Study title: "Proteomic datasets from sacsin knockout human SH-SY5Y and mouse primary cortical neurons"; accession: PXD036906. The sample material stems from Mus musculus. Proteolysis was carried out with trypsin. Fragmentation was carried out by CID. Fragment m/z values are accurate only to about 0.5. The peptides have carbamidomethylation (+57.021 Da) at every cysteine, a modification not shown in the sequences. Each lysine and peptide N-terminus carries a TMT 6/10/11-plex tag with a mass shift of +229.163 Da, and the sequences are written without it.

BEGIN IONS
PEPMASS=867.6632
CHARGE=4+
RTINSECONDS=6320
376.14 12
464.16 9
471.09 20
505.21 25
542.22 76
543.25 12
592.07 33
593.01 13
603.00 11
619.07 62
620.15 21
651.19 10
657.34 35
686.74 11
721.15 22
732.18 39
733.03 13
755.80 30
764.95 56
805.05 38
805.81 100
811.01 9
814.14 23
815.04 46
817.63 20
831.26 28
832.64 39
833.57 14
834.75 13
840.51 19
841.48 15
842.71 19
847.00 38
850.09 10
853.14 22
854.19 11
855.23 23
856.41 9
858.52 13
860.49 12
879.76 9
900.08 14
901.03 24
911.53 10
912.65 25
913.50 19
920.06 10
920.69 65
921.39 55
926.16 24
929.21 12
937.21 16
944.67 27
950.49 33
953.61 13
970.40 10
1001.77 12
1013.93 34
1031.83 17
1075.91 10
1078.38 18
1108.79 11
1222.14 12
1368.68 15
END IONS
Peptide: QLAPGMVQQMQSVCSDCN[Deamidated]GEGEVINEK [0.70]
Neutral mass: 3466.624 Da
Fragment annotation:
376.14  y(1)
505.21  y(2)
619.07  y(3)
732.18  y(4)
831.26  y(5)
840.51  y(13)^2
920.69  y(14)^2
970.40  y(15)^2
1013.93  y(16)^2
471.09  b(2)
542.22  b(3)
926.16  b(7)
657.34  b(10)^2
1368.68  b(23)^2
814.14  b(13)^2 or y(5)-NH3
543.25  b(3) 13C
620.15  y(3) 13C
733.03  y(4) 13C